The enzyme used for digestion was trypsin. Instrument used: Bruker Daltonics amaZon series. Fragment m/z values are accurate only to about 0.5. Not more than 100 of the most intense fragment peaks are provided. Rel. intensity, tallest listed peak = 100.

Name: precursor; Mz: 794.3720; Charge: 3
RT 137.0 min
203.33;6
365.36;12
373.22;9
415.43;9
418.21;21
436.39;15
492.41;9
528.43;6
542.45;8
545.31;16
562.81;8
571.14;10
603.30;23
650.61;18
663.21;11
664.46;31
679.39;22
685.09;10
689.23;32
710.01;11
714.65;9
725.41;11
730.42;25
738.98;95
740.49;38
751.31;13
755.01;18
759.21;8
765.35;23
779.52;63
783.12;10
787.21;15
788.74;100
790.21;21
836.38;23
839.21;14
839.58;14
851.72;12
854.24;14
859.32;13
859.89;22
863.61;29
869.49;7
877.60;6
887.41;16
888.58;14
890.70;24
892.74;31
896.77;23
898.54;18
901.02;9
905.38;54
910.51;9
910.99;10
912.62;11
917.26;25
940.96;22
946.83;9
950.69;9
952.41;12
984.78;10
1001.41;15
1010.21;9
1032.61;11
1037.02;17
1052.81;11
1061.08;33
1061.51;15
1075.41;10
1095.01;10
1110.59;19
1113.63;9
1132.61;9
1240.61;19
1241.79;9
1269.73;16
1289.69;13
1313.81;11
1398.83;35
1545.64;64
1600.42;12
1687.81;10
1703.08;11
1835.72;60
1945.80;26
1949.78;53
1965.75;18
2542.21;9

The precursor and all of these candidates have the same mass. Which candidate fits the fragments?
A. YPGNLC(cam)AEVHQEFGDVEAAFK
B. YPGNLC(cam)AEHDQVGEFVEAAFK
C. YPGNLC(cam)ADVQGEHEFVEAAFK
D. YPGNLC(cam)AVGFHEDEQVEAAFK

Selected: A, YPGNLC(cam)AEVHQEFGDVEAAFK. Match counts for b and y ions: 21 for A, 13 for B, 12 for C and 12 for D.

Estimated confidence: 99%
Explained peaks: 365.36: y3+; 418.21: y4-H2O+; 436.39: y4+; 492.41: y9++; 528.43: b5-NH3+; 545.31: b5+; 571.14: b10++; 664.46: y6+; 689.23: y12++; 738.98: y13++; 740.49: y20+++; 759.21: b7-NH3+; 779.52: y7+; 788.74: p-H2O+++; 836.38: y8+; 839.21: y15++; 859.32: b15++; 877.60: a8+; 887.41: b8-H2O+; 905.38: b8+; 1032.61: y18++; 1061.08: y19++; 1240.61: y11+; 1241.79: y11+ isotope; 1269.73: b11+; 1398.83: b12+; 1545.64: b13+; 1945.80: b17+; 1949.78: y17+